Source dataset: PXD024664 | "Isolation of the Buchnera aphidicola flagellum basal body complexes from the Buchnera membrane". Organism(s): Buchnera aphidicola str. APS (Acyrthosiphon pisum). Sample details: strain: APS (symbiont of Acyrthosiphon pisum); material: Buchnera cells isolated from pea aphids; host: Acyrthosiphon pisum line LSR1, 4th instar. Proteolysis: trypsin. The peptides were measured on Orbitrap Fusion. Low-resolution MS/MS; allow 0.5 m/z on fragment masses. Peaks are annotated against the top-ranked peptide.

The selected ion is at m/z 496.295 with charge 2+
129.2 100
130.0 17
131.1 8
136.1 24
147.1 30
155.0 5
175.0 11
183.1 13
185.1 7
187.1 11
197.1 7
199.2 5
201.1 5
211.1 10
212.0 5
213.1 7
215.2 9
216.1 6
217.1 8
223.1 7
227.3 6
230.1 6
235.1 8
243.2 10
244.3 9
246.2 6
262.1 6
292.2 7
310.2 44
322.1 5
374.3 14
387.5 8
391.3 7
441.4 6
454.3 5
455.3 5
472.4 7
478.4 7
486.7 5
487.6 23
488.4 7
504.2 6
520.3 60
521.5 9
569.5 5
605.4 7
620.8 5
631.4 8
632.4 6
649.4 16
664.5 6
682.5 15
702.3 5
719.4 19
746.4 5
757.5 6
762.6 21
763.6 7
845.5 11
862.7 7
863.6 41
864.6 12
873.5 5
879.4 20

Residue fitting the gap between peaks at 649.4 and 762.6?
gap=113.2; residue=leucine or isoleucine (L/I); residue mass=113.1

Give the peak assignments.
- 129.2: y1-H2O
- 136.1: imm Y
- 147.1: y1
- 213.1: b2-NH3
- 230.1: b2
- 292.2: y2-H2O
- 310.2: y2
- 454.3: b4-H2O
- 455.3: b4-NH3
- 472.4: b4
- 487.6: p-H2O 2+
- 520.3: y4
- 521.5: y4 13C
- 569.5: b5
- 631.4: y5-H2O
- 649.4: y5
- 664.5: b6-H2O
- 682.5: b6
- 762.6: y6
- 763.6: y6 13C
- 845.5: b7
- 863.6: y7
- 864.6: y7 13C

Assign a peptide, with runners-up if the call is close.
KTIEPIYK 99%

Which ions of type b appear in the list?
b2, b4, b5, b6 and b7.

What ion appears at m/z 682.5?
At m/z 682.5: b6, corresponding to the first 6 residues (KTIEPI), charge 1+.

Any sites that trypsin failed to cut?
The number of missed sites is 1: after K1.

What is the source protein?
Metalloprotease TldD homolog (tldD, P57478), residues 114 to 121.